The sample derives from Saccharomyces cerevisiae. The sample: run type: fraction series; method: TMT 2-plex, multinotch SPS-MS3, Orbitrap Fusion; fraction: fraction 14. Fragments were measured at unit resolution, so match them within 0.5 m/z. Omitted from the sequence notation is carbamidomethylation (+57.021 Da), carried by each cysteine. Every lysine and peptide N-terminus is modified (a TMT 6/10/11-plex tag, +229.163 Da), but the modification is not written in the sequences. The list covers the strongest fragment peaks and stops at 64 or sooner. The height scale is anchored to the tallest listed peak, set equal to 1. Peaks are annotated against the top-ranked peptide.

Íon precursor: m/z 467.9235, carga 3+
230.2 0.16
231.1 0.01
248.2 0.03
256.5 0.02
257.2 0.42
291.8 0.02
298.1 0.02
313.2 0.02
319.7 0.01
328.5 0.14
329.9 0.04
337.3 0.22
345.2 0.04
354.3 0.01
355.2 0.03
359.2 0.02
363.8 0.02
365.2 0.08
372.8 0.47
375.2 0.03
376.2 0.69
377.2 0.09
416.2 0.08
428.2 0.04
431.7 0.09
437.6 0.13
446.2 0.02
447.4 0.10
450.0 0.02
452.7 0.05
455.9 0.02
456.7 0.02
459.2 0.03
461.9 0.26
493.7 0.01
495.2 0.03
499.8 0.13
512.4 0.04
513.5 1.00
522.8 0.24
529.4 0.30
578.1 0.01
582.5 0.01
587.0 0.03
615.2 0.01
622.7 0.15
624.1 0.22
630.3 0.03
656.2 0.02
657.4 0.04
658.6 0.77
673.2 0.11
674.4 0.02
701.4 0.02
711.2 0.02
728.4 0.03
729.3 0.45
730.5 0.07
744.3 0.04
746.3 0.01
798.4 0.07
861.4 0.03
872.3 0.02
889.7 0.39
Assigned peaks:
257.2 → y2++
337.3 → y3++
345.2 → b1
365.2 → b5++
372.8 → y4++
376.2 → y1
377.2 → y1 iso1
416.2 → b2
437.6 → y5++
461.9 → precursor-H2O+++
513.5 → y2
529.4 → b3 or y7++
658.6 → b4
673.2 → y3
674.4 → y3 iso1
729.3 → b5
730.5 → b5 iso1
744.3 → y4
Sequence: DALEACHK (prob. 0.99)
Calculated monoisotopic mass: 1400.7488 Da
Precursor error: -0.1 ppm
Matched intensity: 67%
Measured neutral mass: 1400.749 Da
Stretches of unproven order: none